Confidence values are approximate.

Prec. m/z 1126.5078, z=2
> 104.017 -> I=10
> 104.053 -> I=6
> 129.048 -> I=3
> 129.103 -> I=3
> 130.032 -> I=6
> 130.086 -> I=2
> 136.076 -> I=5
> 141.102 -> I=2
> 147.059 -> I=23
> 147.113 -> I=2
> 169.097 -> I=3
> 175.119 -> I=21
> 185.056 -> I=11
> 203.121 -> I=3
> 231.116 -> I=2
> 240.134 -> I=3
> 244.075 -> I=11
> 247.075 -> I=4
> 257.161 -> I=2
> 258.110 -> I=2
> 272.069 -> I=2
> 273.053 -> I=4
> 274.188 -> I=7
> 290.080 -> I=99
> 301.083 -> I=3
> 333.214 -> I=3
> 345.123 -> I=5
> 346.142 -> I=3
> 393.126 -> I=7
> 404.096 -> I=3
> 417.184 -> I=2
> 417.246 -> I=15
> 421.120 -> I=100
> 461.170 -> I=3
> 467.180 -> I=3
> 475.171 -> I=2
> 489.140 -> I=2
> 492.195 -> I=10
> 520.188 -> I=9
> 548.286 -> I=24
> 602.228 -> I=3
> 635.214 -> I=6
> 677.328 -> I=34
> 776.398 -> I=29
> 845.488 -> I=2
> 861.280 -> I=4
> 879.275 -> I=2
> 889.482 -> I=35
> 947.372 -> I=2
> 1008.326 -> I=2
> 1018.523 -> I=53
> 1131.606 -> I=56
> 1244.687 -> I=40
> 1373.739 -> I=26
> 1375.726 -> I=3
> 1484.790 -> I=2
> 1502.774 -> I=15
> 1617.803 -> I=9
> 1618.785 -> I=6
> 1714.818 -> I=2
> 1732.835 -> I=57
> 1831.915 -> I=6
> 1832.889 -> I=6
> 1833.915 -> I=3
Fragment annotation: 175.119 = y1 +R; 274.188 = y2 +V; 417.246 = y3 +E[+14.0157]; 548.286 = y4 +M; 677.328 = y5 +E; 776.398 = y6 +V; 889.482 = y7 +L; 1018.523 = y8 +E; 1131.606 = y9 +L; 1244.687 = y10 +L; 1373.739 = y11 +E; 1502.774 = y12 +E; 1617.803 = y13 +D; 1732.835 = y14 +D; 1831.915 = y15 +V; 290.080 = b2 +C[+71.0371]D; 421.120 = b3 +M; 520.188 = b4 +V; 635.214 = b5 +D; 879.275 = b7 +DE; 1008.326 = b8 +E; 257.161 = y2-NH3; 1714.818 = y14-H2O; 272.069 = b2-H2O; 861.280 = b7-H2O; 147.059 = a1; 393.126 = a3; 492.195 = a4; 203.121 = internal MV-CO; 231.116 = internal MV; 247.075 = internal DM; 346.142 = internal DMV; 461.170 = internal DMVD; 104.053 = imm M
Hits:
* C[+71.0371]DMVDDEELLELVEME[+14.0157]VR [tentative]
Neutral mass: 2251.001 Da

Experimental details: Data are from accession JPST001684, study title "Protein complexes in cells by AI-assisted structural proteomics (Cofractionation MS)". The biological material was derived from Bacillus subtilis subsp. subtilis str. 168. Sample conditions: strain: 168. Proteolytic enzyme: trypsin. Analysis was carried out on Q Exactive.